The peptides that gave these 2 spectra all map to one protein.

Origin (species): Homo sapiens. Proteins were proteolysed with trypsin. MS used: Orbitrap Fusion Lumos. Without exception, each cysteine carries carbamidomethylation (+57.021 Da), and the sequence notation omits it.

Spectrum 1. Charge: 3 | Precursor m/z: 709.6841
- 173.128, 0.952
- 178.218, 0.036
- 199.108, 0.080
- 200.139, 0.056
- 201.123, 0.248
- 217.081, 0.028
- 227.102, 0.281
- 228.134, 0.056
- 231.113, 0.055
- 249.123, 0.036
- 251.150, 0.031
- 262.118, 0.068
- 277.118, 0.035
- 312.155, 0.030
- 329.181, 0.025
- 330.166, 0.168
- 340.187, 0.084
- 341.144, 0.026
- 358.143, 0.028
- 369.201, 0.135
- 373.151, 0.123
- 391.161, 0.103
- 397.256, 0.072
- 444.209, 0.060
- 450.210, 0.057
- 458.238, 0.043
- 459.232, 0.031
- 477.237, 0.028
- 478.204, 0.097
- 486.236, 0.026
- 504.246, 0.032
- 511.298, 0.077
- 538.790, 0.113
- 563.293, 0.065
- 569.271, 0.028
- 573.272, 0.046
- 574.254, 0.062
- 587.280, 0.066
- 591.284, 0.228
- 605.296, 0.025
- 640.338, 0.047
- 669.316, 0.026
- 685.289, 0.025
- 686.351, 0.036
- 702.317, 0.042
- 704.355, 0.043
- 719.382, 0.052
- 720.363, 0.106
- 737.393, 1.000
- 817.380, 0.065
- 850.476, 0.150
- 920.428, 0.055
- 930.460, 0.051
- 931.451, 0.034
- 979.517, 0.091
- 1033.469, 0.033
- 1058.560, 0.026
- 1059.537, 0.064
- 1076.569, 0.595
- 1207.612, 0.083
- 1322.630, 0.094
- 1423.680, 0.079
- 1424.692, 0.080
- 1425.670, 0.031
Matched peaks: 397.256 (y3+ +HLK) | 511.298 (y4+ +N) | 640.338 (y5+ +E) | 737.393 (y6+ +P) | 369.201 (y6++) | 850.476 (y7+ +I) | 979.517 (y8+ +E) | 1076.569 (y9+ +P) | 538.790 (y9++) | 1207.612 (y10+ +M) | 1322.630 (y11+ +D) | 1423.680 (y12+ +T) | 201.123 (b2+ +TV) | 330.166 (b3+ +E) | 477.237 (b4+ +F) | 704.355 (b6+ +NL) | 920.428 (b8+ +TD) | 719.382 (y6-H2O+) | 720.363 (y6-NH3+) | 1058.560 (y9-H2O+) | 1059.537 (y9-NH3+) | 312.155 (b3-H2O+) | 573.272 (b5-H2O+) | 574.254 (b5-NH3+) | 686.351 (b6-H2O+) | 1033.469 (b9-H2O+) | 173.128 (a2+) | 199.108 (internal-PE-CO) | 200.139 (internal-NL-CO) | 217.081 (internal-TD) | 227.102 (internal-PE) | 228.134 (internal-NL) | 249.123 (internal-EF-CO) | 251.150 (internal-HL) | 262.118 (internal-FN) | 277.118 (internal-EF) | 329.181 (internal-NLT) | 340.187 (internal-PEI) | 341.144 (internal-PEN) | 358.143 (internal-MPE) | 373.151 (internal-EFN-H2O) | 391.161 (internal-EFN) | 444.209 (internal-NLTD) | 478.204 (internal-PENH) | 504.246 (internal-EFNL) | 591.284 (internal-PENHL) | 1424.692 (y12+ isotope)
Plausible peptides:
  TVEFNLTDMPEIPENHLK	0.99

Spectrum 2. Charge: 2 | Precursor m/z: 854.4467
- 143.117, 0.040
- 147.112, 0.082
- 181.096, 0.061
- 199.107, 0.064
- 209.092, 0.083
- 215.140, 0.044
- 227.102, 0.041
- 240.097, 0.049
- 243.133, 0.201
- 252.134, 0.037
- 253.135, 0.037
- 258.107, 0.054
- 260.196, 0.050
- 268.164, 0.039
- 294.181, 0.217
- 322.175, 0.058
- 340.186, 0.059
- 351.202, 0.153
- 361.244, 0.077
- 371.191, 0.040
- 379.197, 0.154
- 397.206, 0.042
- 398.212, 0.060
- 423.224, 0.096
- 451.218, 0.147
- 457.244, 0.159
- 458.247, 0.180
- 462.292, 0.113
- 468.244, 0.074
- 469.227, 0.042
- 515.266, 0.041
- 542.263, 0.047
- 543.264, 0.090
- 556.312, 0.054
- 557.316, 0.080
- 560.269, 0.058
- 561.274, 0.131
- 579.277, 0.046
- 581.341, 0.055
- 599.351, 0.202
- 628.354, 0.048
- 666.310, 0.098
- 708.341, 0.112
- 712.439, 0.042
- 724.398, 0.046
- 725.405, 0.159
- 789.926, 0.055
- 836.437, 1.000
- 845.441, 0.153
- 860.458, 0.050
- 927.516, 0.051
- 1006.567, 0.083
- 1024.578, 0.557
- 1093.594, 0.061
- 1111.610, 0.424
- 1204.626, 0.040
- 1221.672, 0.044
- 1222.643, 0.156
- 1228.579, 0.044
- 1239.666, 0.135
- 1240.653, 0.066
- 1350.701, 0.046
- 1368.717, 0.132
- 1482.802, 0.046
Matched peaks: 147.112 (y1+ +K) | 260.196 (y2+ +L) | 361.244 (y3+ +T) | 462.292 (y4+ +T) | 599.351 (y5+ +H) | 712.439 (y6+ +I) | 927.516 (y8+ +TN) | 1024.578 (y9+ +P) | 1111.610 (y10+ +S) | 556.312 (y10++) | 1239.666 (y11+ +Q) | 1368.717 (y12+ +E) | 789.926 (y14++ +PL) | 227.102 (b2+ +EP) | 340.186 (b3+ +L) | 469.227 (b4+ +E) | 581.341 (y5-H2O+) | 1006.567 (y9-H2O+) | 1093.594 (y10-H2O+) | 1222.643 (y11-NH3+) | 1350.701 (y12-H2O+) | 209.092 (b2-H2O+) | 322.175 (b3-H2O+) | 451.218 (b4-H2O+) | 579.277 (b5-H2O+) | 666.310 (b6-H2O+) | 199.107 (a2+) | 845.441 (parent-H2O++) | 215.140 (internal-TL) | 240.097 (internal-EQ-H2O) | 243.133 (internal-LE) | 258.107 (internal-EQ) | 371.191 (internal-LEQ) | 468.244 (internal-PLEQ)
Plausible peptides:
  EPLEQSPTNIHTTLK	0.99

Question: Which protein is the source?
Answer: Bestrophin-1 (BEST1, O76090).

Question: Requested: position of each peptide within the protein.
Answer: TVEFNLTDMPEIPENHLK (536-553), EPLEQSPTNIHTTLK (554-568).

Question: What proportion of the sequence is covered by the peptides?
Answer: They cover 33 of 585 residues (6%).